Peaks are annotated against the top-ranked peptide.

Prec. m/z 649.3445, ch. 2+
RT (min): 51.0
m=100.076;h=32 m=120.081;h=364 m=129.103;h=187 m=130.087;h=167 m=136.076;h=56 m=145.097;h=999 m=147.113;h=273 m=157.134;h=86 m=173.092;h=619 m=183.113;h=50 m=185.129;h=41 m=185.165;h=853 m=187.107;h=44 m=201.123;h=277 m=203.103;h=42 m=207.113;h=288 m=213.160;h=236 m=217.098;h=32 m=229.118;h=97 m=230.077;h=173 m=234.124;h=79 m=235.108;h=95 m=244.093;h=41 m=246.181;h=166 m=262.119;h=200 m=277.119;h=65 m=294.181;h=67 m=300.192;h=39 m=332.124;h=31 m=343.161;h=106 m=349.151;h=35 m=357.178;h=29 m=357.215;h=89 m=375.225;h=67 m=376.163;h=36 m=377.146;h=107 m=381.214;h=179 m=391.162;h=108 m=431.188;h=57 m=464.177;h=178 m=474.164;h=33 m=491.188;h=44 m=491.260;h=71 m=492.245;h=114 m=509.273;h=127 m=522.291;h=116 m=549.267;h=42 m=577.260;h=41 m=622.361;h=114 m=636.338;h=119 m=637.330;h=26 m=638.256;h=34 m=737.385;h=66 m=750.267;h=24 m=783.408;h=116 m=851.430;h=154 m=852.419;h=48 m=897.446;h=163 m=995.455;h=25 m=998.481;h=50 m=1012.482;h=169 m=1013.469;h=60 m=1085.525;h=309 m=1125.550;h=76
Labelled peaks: 147.113 -> y1 +K, 294.181 -> y2 +F, 381.214 -> y3 +S, 509.273 -> y4 +Q, 622.361 -> y5 +I, 737.385 -> y6 +D, 851.430 -> y7 +N, 1085.525 -> y9 +SF, 213.160 -> b2 +LV, 300.192 -> b3 +S, 129.103 -> y1-18, 130.087 -> y1-17, 491.260 -> y4-18, 492.245 -> y4-17, 185.165 -> a2, 343.161 -> int. NDI, 349.151 -> int. SFN, 357.178 -> int. DIQ, 377.146 -> int. FND, 464.177 -> int. SFND, 120.081 -> immonium F
Call: LVSFNDIQSFK
Certainty: very high, 99%
Chemical formula: C60H92N14O18
Intensity explained: 43%
Bond coverage: 9 of 10
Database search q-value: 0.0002
Protein match: DUF4139 domain-containing protein (TPE_0016, S6A7Q9)
Another precursor seems to contribute: TALDNFNFEVK (2+, m/z 649.32): 173.092 -> b2, 246.181 -> y2, 375.225 -> y3, 522.291 -> y4, 636.338 -> y5, 783.408 -> y6, 897.446 -> y7, 1012.482 -> y8

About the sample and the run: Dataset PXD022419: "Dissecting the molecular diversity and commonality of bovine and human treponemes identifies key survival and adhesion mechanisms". Sample conditions: organism: Treponema pedis; material: cell pellet. Protein cleavage by trypsin. MS/MS acquired on Q Exactive.